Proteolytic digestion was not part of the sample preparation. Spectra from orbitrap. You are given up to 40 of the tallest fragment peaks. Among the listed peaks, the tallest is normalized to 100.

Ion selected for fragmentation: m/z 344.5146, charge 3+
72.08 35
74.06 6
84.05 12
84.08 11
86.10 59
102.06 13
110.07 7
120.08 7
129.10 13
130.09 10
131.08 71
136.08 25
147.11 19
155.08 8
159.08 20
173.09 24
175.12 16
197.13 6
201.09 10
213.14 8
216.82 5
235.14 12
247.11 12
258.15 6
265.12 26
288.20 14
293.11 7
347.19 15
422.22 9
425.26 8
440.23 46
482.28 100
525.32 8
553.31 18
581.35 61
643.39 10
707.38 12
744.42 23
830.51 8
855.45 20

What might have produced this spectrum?
SAEYVGHLR [0.99]

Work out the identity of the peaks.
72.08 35 imm. V
74.06 6 ?
84.05 12 imm. E-H2O
84.08 11 ?
86.10 59 imm. L/I
102.06 13 imm. E
110.07 7 imm. H
120.08 7 ?
129.10 13 ?
130.09 10 ?
131.08 71 a2
136.08 25 imm. Y
147.11 19 ?
155.08 8 ?
159.08 20 b2
173.09 24 AE-CO internal
175.12 16 y1
197.13 6 ?
201.09 10 AE internal
213.14 8 y3++
216.82 5 ?
235.14 12 ?
247.11 12 ?
258.15 6 ?
265.12 26 EY-CO internal
288.20 14 y2
293.11 7 EY internal
347.19 15 ?
422.22 9 ?
425.26 8 y3
440.23 46 ?
482.28 100 y4
525.32 8 ?
553.31 18 ?
581.35 61 y5
643.39 10 ?
707.38 12 ?
744.42 23 y6
830.51 8 ?
855.45 20 y7-H2O